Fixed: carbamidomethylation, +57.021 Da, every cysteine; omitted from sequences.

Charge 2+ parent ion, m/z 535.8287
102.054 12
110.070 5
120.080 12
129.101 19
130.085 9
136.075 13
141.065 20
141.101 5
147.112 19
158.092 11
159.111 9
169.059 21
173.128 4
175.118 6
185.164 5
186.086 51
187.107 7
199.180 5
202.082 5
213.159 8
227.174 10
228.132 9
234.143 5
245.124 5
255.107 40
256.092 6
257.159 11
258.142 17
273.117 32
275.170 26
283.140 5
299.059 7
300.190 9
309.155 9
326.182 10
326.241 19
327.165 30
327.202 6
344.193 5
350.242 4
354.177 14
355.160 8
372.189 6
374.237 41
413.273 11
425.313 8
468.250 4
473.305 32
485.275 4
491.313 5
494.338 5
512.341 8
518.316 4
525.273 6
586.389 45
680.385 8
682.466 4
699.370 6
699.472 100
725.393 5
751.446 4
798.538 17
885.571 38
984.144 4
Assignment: ANSVLLVVQK (confident)
Chemical formula: C48H87N13O14; Mass error: -6.2 ppm; Protein match: Glucosylceramide transporter ABCA12 (ABCA12, Q86UK0); Location: 289-298; Neutral mass: 1069.643 Da
Assigned peaks:
129.101 → y1-18
130.085 → y1-17
147.112 → y1
158.092 → a2
159.111 → internal SV-28
169.059 → b2-17
185.164 → internal VL-28
186.086 → b2
187.107 → internal SV
199.180 → internal LL-28
202.082 → internal NS
213.159 → internal VL
227.174 → internal LL
228.132 → internal VQ
245.124 → a3
255.107 → b3-18
256.092 → b3-17
257.159 → y2-18
258.142 → y2-17
273.117 → b3
275.170 → y2
300.190 → internal SVL
326.241 → internal VLL
327.202 → internal VVQ
344.193 → a4
350.242 → y6^2+
354.177 → b4-18
355.160 → b4-17
372.189 → b4
374.237 → y3
413.273 → internal SVLL
473.305 → y4
586.389 → y5
699.472 → y6
798.538 → y7
885.571 → y8

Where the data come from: Sample source (organism): Homo sapiens. Proteolysis was carried out with trypsin. Tandem mass spectra were obtained by HCD.